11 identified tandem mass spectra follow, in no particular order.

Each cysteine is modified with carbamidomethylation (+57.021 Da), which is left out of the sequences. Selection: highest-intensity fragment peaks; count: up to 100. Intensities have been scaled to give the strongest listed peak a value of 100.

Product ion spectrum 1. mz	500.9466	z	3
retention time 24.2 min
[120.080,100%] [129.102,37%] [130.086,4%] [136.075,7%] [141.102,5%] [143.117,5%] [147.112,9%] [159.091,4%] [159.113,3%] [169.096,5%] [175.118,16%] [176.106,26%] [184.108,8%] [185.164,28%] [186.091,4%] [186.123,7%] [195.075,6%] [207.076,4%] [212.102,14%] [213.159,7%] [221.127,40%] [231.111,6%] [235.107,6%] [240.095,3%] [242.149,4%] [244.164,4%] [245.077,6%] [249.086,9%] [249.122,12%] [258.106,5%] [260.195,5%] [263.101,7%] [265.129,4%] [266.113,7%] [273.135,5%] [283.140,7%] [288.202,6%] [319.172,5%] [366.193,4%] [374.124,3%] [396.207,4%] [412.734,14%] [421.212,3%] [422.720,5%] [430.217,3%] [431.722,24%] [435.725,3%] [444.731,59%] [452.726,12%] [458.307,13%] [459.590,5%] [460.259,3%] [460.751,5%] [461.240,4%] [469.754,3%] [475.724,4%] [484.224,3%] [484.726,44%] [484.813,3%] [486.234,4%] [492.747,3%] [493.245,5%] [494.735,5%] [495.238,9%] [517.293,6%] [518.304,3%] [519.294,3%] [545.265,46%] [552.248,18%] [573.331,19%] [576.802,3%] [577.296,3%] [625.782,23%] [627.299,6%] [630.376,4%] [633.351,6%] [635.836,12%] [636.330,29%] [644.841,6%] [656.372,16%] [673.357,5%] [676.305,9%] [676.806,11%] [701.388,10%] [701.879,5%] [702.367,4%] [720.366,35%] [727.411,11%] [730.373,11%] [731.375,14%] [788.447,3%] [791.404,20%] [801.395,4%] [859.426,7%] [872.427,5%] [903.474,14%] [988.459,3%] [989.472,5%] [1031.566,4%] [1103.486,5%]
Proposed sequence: VIQEKDSAIEQLK [very likely, 90%]
Elemental formula: C65H113N17O23 | Calculated mass: 1499.8195 Da | Share of listed intensity explained: 17% | Bonds covered: 9 of 12 | Taxon: Caenorhabditis elegans | Order taken from the database: Q3-E4, S7-A8, E10-Q11
Ion assignments:
- 129.10: y1-H2O
- 130.09: y1-NH3
- 147.11: y1
- 185.16: a2
- 213.16: b2
- 260.20: y2
- 517.29: y4
- 630.38: y5
- 635.84: y11-H2O++
- 636.33: y11-NH3++
- 644.84: y11++
- 701.39: y12++
- 788.45: y7
- 903.47: y8
- 1031.57: y9

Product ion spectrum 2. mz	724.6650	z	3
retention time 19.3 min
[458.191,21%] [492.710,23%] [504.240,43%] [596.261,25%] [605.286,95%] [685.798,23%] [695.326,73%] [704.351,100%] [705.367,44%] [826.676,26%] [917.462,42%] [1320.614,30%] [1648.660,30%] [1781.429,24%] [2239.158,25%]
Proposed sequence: VCAQHVPSSECNVVTGGENK [very likely, 90%]
Elemental formula: C87H142N28O33S2 | Calculated mass: 2170.9736 Da | Share of listed intensity explained: 60% | Bonds covered: 6 of 19 | Taxon: Caenorhabditis elegans | Order taken from the database: V1-H5, P7-C11, N12-V13, G16-K20
Ion assignments:
- 504.24: y5
- 596.26: b5
- 605.29: y6
- 695.33: b6
- 704.35: y7
- 917.46: y9

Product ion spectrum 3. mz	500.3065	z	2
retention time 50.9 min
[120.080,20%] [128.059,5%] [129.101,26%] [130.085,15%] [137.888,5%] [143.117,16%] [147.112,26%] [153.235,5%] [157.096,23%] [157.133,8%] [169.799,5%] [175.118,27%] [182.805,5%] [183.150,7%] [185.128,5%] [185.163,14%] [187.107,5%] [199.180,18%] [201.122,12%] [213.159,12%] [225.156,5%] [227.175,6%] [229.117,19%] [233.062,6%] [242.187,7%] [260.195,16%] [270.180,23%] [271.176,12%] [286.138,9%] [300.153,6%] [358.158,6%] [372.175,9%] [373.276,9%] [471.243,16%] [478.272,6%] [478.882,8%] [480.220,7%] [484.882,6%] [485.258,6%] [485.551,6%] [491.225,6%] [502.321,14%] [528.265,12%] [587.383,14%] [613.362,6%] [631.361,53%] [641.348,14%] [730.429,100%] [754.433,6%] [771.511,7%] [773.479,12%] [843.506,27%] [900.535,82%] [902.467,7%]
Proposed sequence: VGIVEELLK [near certain, 99%]
Elemental formula: C46H82N10O14 | Calculated mass: 998.6012 Da | Share of listed intensity explained: 67% | Bonds covered: 8 of 8 | Taxon: Caenorhabditis elegans | Order taken from the database: none
Ion assignments:
- 129.10: a2
- 130.09: y1-NH3
- 147.11: y1
- 157.10: b2
- 185.16: internal-IV-CO
- 199.18: internal-LL-CO
- 201.12: internal-VE-CO
- 213.16: internal-IV
- 227.18: internal-LL
- 229.12: internal-VE
- 242.19: a3
- 260.20: y2
- 270.18: b3
- 358.16: internal-VEE
- 372.18: internal-EEL
- 373.28: y3
- 471.24: internal-IVEE
- 485.26: internal-EELL
- 502.32: y4
- 631.36: y5
- 730.43: y6
- 843.51: y7
- 900.54: y8

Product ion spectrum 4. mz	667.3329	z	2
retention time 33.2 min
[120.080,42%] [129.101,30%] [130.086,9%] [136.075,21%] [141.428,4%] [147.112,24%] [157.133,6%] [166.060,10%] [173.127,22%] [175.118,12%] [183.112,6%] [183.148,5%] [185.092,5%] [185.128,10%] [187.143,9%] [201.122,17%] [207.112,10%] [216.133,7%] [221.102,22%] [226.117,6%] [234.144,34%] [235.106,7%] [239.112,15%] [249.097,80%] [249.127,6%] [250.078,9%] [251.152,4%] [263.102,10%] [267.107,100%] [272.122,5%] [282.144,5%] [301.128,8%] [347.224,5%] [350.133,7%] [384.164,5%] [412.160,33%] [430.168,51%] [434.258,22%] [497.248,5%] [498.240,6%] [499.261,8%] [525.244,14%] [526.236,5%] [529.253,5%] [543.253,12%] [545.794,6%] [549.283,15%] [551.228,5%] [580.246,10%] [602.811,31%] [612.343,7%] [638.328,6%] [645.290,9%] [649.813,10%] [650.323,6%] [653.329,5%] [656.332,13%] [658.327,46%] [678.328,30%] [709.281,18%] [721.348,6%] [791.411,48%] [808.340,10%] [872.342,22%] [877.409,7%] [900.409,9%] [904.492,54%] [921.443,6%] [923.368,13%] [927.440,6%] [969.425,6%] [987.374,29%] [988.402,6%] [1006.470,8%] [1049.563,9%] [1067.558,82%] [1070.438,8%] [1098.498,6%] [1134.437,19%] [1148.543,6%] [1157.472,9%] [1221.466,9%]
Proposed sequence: EHYLLEDSLSK [near certain, 99%]
Elemental formula: C59H92N14O21 | Calculated mass: 1332.6561 Da | Share of listed intensity explained: 64% | Bonds covered: 10 of 10 | Taxon: Caenorhabditis elegans | Order taken from the database: none
Ion assignments:
- 129.10: y1-H2O
- 130.09: y1-NH3
- 136.08: imm. Y
- 147.11: y1
- 173.13: internal-SL-CO
- 183.11: internal-SL-H2O
- 201.12: internal-SL
- 216.13: y2-H2O
- 234.14: y2
- 239.11: a2
- 249.10: b2-H2O
- 267.11: b2
- 301.13: internal-HY
- 347.22: y3
- 412.16: b3-H2O
- 430.17: b3
- 434.26: y4
- 525.24: b4-H2O
- 543.25: b4
- 549.28: y5
- 602.81: y10++
- 638.33: b5-H2O
- 656.33: b5
- 658.33: prec-H2O++
- 678.33: y6
- 791.41: y7
- 900.41: b7
- 904.49: y8
- 969.43: b8-H2O
- 1067.56: y9

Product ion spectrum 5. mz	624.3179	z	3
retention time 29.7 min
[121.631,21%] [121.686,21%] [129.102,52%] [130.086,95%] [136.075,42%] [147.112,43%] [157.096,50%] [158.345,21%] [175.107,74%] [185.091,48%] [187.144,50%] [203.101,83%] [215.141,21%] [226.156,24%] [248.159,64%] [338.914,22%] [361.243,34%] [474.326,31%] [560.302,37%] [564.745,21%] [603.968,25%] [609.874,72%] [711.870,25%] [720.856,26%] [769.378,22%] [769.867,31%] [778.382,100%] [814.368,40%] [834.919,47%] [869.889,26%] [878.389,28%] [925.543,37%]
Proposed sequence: TTIDEEEQNTHVILTK [near certain, 99%]
Elemental formula: C79H131N21O31 | Calculated mass: 1869.9320 Da | Share of listed intensity explained: 57% | Bonds covered: 7 of 15 | Taxon: Caenorhabditis elegans | Order taken from the database: D4-Q8, N9-V12
Ion assignments:
- 129.10: y1-H2O
- 130.09: y1-NH3
- 147.11: y1
- 175.11: a2
- 185.09: b2-H2O
- 203.10: b2
- 248.16: y2
- 361.24: y3
- 474.33: y4
- 769.38: y13-H2O++
- 769.87: y13-NH3++
- 778.38: y13++
- 834.92: y14++
- 925.54: y8

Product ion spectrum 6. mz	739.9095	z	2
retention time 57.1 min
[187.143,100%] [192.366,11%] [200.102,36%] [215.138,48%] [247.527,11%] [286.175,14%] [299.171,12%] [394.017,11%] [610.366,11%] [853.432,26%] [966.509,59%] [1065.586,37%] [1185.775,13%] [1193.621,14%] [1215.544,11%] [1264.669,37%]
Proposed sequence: TIAQVLEDYSIVK [very likely, 90%]
Elemental formula: C67H111N15O22 | Calculated mass: 1477.8028 Da | Share of listed intensity explained: 85% | Bonds covered: 5 of 12 | Taxon: Caenorhabditis elegans | Order taken from the database: T1-I2, E7-K13
Ion assignments:
- 187.14: a2
- 200.10: internal-AQ
- 215.14: b2
- 286.18: b3
- 299.17: internal-AQV
- 853.43: y7
- 966.51: y8
- 1065.59: y9
- 1193.62: y10
- 1264.67: y11

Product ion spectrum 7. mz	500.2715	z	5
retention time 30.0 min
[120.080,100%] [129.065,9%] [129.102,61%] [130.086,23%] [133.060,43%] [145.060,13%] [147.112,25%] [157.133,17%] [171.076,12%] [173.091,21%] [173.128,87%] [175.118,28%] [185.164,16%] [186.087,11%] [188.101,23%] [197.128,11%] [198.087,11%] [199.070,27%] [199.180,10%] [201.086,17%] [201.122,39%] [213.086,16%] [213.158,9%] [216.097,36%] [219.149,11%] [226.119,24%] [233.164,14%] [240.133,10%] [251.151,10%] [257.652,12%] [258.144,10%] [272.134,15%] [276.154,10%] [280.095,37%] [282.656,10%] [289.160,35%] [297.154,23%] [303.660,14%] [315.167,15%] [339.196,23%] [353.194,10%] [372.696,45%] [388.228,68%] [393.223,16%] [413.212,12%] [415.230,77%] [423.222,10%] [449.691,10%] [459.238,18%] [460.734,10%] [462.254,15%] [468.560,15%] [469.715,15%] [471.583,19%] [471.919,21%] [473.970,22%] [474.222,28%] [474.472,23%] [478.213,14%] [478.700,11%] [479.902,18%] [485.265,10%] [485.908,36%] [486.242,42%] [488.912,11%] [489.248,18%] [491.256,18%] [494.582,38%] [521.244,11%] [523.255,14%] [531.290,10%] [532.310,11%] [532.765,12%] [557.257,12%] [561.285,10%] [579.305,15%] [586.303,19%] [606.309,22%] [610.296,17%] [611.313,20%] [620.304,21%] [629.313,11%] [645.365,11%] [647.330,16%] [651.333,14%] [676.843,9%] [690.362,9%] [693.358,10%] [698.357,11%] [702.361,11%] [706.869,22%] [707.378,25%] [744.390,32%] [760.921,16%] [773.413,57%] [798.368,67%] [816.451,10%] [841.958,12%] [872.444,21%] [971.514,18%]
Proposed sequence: LAHHFVSGQSIVHIVGAPDEQKK [near certain, 99%]
Elemental formula: C112H177N33O32 | Calculated mass: 2496.3237 Da | Share of listed intensity explained: 29% | Bonds covered: 13 of 22 | Taxon: Caenorhabditis elegans | Order taken from the database: L1-H4, S7-Q9, I11-H13, E20-K22
Ion assignments:
- 120.08: imm. F
- 129.10: y1-H2O
- 130.09: y1-NH3
- 147.11: y1
- 157.13: a2
- 226.12: internal-GAP
- 257.65: y4-H2O++
- 258.14: y4-NH3++
- 303.66: b5++
- 315.17: y5-H2O++
- 353.19: b6++
- 372.70: y6++
- 459.24: b4
- 471.92: b13+++
- 489.25: b9++
- 532.31: y4
- 532.77: b10++
- 606.31: b5
- 629.31: y5-H2O
- 647.33: y5
- 698.36: b13-H2O++
- 707.38: b13++
- 744.39: y6
- 760.92: y14++
- 816.45: y15-NH3++
- 841.96: b16++
- 872.44: y8
- 971.51: y9

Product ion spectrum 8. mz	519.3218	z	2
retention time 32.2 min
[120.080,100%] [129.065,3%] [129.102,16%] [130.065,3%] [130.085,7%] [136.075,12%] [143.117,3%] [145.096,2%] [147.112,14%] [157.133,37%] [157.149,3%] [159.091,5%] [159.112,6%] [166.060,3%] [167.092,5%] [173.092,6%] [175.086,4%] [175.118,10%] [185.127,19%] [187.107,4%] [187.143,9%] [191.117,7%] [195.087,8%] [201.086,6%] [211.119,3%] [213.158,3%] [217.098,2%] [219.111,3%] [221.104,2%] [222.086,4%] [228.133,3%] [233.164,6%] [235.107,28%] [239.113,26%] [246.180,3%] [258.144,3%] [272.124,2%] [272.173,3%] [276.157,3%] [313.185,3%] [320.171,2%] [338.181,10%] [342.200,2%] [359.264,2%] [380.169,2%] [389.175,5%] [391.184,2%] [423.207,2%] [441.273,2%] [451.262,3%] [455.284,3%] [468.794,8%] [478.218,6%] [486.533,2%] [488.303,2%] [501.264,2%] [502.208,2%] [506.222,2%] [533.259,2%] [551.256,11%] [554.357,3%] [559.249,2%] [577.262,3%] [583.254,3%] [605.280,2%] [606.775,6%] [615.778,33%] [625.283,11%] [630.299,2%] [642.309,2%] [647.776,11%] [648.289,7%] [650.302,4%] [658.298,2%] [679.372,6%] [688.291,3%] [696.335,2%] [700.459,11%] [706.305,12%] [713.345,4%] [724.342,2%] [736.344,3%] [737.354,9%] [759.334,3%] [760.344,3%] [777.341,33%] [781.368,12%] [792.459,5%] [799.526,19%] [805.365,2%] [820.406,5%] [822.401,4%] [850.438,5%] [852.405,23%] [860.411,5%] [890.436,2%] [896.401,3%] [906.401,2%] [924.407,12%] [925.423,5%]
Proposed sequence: THVLVELVK [near certain, 99%]
Elemental formula: C48H84N12O13 | Calculated mass: 1036.6281 Da | Share of listed intensity explained: 19% | Bonds covered: 8 of 8 | Taxon: Caenorhabditis elegans | Order taken from the database: none
Ion assignments:
- 129.10: y1-H2O
- 130.09: y1-NH3
- 147.11: y1
- 211.12: a2
- 221.10: b2-H2O
- 239.11: b2
- 246.18: y2
- 320.17: b3-H2O
- 338.18: b3
- 359.26: y3
- 451.26: b4
- 468.79: y8++
- 488.30: y4
- 679.37: b6
- 700.46: y6
- 792.46: b7
- 799.53: y7

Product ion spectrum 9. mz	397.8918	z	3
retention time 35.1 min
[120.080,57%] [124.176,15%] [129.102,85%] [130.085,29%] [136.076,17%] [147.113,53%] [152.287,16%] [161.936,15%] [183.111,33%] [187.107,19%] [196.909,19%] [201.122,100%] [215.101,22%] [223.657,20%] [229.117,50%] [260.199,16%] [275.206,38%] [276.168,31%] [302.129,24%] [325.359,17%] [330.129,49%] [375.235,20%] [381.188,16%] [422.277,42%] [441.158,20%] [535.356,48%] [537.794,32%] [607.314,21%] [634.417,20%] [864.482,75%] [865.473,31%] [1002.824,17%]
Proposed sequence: VEVDDVIFKK [near certain, 99%]
Elemental formula: C55H90N12O17 | Calculated mass: 1190.6547 Da | Share of listed intensity explained: 72% | Bonds covered: 8 of 9 | Taxon: Caenorhabditis elegans | Order taken from the database: V1-E2
Ion assignments:
- 120.08: imm. F
- 129.10: y1-H2O
- 130.09: y1-NH3
- 147.11: y1
- 187.11: internal-VD-CO
- 201.12: a2
- 215.10: internal-VD
- 229.12: b2
- 275.21: y2
- 276.17: internal-FK
- 330.13: internal-VDD
- 375.24: y6++
- 422.28: y3
- 535.36: y4
- 537.79: y9-H2O++
- 634.42: y5
- 864.48: y7

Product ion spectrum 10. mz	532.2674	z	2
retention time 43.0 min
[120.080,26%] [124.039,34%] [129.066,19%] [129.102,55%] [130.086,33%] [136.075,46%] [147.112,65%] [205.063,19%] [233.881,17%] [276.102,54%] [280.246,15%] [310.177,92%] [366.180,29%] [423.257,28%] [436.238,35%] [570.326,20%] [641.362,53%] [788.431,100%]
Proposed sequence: AGM(ox)FAFIYK [near certain, 99%]
Elemental formula: C52H74N10O12S | Calculated mass: 1062.5208 Da | Share of listed intensity explained: 86% | Bonds covered: 7 of 8 | Taxon: Caenorhabditis elegans | Order taken from the database: A1-G2
Ion assignments:
- 120.08: imm. F
- 129.07: b2
- 129.10: y1-H2O
- 130.09: y1-NH3
- 136.08: imm. Y
- 147.11: y1
- 205.06: internal-GM(ox)
- 276.10: b3
- 310.18: y2
- 366.18: internal-FAF
- 423.26: y3
- 570.33: y4
- 641.36: y5
- 788.43: y6

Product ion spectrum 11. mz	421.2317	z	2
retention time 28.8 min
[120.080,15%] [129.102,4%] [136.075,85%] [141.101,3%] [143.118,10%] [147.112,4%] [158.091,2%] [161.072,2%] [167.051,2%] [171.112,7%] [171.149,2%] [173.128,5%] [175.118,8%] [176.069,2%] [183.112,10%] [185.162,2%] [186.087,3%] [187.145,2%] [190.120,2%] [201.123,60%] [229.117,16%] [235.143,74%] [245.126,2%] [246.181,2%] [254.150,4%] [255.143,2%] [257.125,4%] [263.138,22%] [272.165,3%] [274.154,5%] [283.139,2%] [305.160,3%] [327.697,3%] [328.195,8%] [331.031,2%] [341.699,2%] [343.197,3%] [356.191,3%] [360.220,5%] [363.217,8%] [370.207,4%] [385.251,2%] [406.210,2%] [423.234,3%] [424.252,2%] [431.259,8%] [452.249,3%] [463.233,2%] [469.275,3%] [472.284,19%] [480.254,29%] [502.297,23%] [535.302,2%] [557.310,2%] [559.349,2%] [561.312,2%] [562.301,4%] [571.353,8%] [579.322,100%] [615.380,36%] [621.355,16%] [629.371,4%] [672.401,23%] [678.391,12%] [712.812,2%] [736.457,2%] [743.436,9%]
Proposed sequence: YVVGTFR [near certain, 99%]
Elemental formula: C40H60N10O10 | Calculated mass: 840.4494 Da | Share of listed intensity explained: 50% | Bonds covered: 5 of 6 | Taxon: Caenorhabditis elegans | Order taken from the database: T5-F6
Ion assignments:
- 120.08: imm. F
- 136.08: imm. Y
- 158.09: y1-NH3
- 175.12: y1
- 235.14: a2
- 245.13: b2-H2O
- 263.14: b2
- 305.16: y2-NH3
- 406.21: y3-NH3
- 423.23: y3
- 463.23: y4-NH3
- 480.25: y4
- 561.31: y5-H2O
- 562.30: y5-NH3
- 579.32: y5
- 678.39: y6

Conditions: Organism(s): Caenorhabditis elegans. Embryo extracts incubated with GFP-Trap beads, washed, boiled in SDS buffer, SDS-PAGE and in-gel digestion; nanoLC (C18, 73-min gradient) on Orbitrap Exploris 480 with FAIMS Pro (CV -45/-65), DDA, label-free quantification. Conditions of this sample: material: embryos; treatment: heat stress (26 °C); extract: GFP-Trap immunoprecipitation. Digestion of the proteins employed trypsin. For these measurements the instrument was Orbitrap Exploris 480 and fragmentation was done by HCD.